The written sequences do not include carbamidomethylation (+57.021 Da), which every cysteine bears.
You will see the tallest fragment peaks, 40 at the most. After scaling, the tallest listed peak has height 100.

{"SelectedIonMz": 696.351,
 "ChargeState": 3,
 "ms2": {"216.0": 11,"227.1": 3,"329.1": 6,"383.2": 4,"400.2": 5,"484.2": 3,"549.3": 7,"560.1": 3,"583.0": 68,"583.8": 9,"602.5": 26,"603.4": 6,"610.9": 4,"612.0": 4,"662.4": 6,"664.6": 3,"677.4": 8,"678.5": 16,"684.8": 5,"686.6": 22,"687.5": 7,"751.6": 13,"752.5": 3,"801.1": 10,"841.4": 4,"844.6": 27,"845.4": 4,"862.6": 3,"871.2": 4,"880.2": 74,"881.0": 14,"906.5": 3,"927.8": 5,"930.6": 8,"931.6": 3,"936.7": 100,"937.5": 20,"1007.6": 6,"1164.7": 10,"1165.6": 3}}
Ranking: {"SQIASVVANVFSNTSVAENK and a sodium ion in place of a proton (+21.982 Da), position not fixed by the fragments": "40%", "another sequence or form": "60%"}
Annotation: 751.6 [y14^2], 801.1 [y15^2], 844.6 [y16^2], 880.2 [y17^2], 936.7 [y18^2], 216.0 [b2], 329.1 [b3], 400.2 [b4], 602.5 [b12^2], 383.2 [b4-NH3]

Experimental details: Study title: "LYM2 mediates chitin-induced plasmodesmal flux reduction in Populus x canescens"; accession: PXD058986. Taxonomy: Populus tremula x Populus alba. Sample conditions: strain: INRA 717-1B4; material: leaf; extract: chitin bead affinity pull-down, SDS-PAGE gel slice in-gel tryptic digest. enzyme=trypsin. Spectra were acquired on LTQ Orbitrap Velos. MS2 resolution: low (0.5 m/z tolerance).